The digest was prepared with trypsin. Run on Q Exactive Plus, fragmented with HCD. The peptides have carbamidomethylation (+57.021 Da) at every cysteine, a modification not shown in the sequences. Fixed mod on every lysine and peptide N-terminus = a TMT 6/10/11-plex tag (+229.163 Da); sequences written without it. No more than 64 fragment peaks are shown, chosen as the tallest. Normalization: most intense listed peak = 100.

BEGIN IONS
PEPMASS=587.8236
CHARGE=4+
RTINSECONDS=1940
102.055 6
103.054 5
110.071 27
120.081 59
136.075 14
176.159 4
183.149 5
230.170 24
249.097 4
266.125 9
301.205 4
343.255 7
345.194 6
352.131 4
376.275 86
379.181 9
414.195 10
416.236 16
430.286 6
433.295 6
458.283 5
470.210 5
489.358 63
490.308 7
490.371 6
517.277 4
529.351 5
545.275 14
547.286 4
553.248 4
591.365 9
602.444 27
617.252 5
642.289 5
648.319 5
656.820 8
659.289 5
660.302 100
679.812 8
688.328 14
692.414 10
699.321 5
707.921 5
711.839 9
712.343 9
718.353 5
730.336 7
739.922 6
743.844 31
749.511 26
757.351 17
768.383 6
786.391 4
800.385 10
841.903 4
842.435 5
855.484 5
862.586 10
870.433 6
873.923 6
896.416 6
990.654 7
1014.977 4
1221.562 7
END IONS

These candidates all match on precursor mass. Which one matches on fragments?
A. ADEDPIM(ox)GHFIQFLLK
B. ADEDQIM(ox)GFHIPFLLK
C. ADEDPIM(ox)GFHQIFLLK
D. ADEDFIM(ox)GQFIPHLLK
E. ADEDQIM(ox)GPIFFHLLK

Answer: C
Ion matches (b and y): 15 for A, 10 for B, 17 for C, 8 for D and 8 for E.

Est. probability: 99%
Fragment matches:
102.055 Imm-E
110.071 Imm-H
120.081 Imm-F
230.170 cleaved tag
266.125 int. HQ
301.205 b1+
352.131 int. M(ox)GF
376.275 y1+
416.236 b2+
489.358 y2+
517.277 a3+
545.275 b3+
602.444 y3+
642.289 b4-H2O+
660.302 b4+
679.812 b10++
707.921 y10-CH4SO++
739.922 y10++
743.844 b11++
749.511 y4+
757.351 b5+
800.385 b12++
870.433 b6+
873.923 b13++
990.654 y6+
1221.562 b9+